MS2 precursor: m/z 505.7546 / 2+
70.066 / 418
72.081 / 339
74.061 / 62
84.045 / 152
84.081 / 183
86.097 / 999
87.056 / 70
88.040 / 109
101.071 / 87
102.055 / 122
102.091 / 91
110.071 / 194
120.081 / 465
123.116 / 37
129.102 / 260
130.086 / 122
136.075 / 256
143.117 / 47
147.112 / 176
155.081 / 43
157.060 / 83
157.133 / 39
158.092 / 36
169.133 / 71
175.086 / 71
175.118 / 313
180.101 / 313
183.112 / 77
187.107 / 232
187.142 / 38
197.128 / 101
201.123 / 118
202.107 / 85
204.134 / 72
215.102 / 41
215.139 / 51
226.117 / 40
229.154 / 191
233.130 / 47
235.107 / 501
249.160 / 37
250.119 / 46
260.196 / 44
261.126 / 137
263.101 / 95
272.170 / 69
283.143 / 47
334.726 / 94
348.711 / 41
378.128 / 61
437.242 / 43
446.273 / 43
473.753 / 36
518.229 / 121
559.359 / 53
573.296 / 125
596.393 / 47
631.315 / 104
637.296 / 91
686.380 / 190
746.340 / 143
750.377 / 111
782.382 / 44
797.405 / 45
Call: LM(ox)ISM(ox)LDR
Estimated confidence: 0.90
PTMs: oxidation on M2 and oxidation on M5
Bond coverage: 3 of 7
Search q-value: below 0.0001
Organism: Danio rerio
Observed mass: 1009.495 Da
Fragment ions:
70.066 / 418 [?]
72.081 / 339 [?]
74.061 / 62 [?]
84.045 / 152 [?]
84.081 / 183 [?]
86.097 / 999 [imm. L/I]
87.056 / 70 [?]
88.040 / 109 [imm. D]
101.071 / 87 [?]
102.055 / 122 [?]
102.091 / 91 [?]
110.071 / 194 [?]
120.081 / 465 [?]
123.116 / 37 [?]
129.102 / 260 [?]
130.086 / 122 [?]
136.075 / 256 [?]
143.117 / 47 [?]
147.112 / 176 [?]
155.081 / 43 [?]
157.060 / 83 [?]
157.133 / 39 [?]
158.092 / 36 [y1-NH3]
169.133 / 71 [?]
175.086 / 71 [?]
175.118 / 313 [y1]
180.101 / 313 [?]
183.112 / 77 [?]
187.107 / 232 [?]
187.142 / 38 [?]
197.128 / 101 [b2-CH4SO]
201.123 / 118 [?]
202.107 / 85 [?]
204.134 / 72 [?]
215.102 / 41 [?]
215.139 / 51 [?]
226.117 / 40 [?]
229.154 / 191 [?]
233.130 / 47 [a2]
235.107 / 501 [?]
249.160 / 37 [?]
250.119 / 46 [?]
260.196 / 44 [?]
261.126 / 137 [b2]
263.101 / 95 [?]
272.170 / 69 [?]
283.143 / 47 [?]
334.726 / 94 [?]
348.711 / 41 [?]
378.128 / 61 [?]
437.242 / 43 [?]
446.273 / 43 [?]
473.753 / 36 [precursor-CH4SO^2]
518.229 / 121 [?]
559.359 / 53 [?]
573.296 / 125 [y5-CH4SO]
596.393 / 47 [?]
631.315 / 104 [?]
637.296 / 91 [y5]
686.380 / 190 [y6-CH4SO]
746.340 / 143 [?]
750.377 / 111 [y6]
782.382 / 44 [?]
797.405 / 45 [?]
Apparently also in the isolation window: DFDLNNDR/2 at m/z 504.72, with b2 263.101, b3 378.128, y4 518.229, y5 631.315, y6 746.340

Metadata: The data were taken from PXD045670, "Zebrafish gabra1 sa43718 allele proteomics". The sample was taken from Danio rerio. Recorded for this sample: material: whole brain homogenate. Digestion enzyme: trypsin. Which instrument? Q Exactive.